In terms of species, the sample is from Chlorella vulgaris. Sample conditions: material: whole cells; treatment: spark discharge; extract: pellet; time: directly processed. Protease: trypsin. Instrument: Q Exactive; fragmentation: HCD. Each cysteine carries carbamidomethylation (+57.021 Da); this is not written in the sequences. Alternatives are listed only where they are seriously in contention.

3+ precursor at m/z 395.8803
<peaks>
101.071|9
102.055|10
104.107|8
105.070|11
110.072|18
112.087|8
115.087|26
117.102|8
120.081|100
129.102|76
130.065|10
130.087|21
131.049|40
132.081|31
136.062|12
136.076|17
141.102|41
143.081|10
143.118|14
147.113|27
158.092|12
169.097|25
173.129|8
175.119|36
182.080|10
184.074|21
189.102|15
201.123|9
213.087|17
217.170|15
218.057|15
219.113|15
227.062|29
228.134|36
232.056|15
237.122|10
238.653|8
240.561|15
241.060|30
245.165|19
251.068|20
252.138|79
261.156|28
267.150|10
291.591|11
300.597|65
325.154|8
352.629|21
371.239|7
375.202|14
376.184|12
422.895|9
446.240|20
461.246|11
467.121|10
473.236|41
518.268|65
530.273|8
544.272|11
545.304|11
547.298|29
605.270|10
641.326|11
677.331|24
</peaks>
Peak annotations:
  101.071 Imm-Q
  120.081 Imm-F
  129.102 y1-H2O
  130.087 y1-NH3
  147.113 y1
  228.134 b2
  237.122 y5++
  261.156 y3
  375.202 b3
  376.184 y4
  446.240 b4
  473.236 y5
  544.272 y6
  545.304 b5
  641.326 y7
Match: VQFAVPAPDGGK
Match confidence: almost certain
Mods: none
Error: +0.1 ppm
Share of listed intensity explained: 31%
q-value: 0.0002
Organism: Chlorella vulgaris
Order taken from the database: V1-Q2